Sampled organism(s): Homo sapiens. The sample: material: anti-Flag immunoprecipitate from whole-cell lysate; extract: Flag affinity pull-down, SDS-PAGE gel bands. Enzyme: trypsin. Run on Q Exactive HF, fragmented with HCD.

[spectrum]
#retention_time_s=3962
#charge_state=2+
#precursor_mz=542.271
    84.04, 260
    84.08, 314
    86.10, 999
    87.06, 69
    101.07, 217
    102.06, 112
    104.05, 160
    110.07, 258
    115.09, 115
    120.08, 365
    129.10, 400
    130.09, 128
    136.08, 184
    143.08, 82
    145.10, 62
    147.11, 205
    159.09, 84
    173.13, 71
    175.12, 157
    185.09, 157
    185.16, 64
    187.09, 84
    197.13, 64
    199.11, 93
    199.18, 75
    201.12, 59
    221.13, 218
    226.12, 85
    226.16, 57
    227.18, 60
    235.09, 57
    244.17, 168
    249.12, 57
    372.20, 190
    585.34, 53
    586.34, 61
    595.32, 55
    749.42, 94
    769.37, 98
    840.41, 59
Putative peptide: AATAC(+71.04)FGFPK
Probability correct: 0.90
Matched intensity: 35%
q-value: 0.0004
Protein: tRNA (adenine(58)-N(1))-methyltransferase non-catalytic subunit TRM6 (TRMT6, Q9UJA5)
Position in protein: 239-248
Taxon: Homo sapiens
Residues whose order the peaks leave open: F6-F8
Identified fragments:
84.08: immonium K-NH3
115.09: a2
120.08: immonium F
129.10: y1-H2O
130.09: y1-NH3
143.08: b2
147.11: y1
226.12: b3-H2O
226.16: y2-H2O
244.17: y2
595.32: y5
769.37: y6
840.41: y7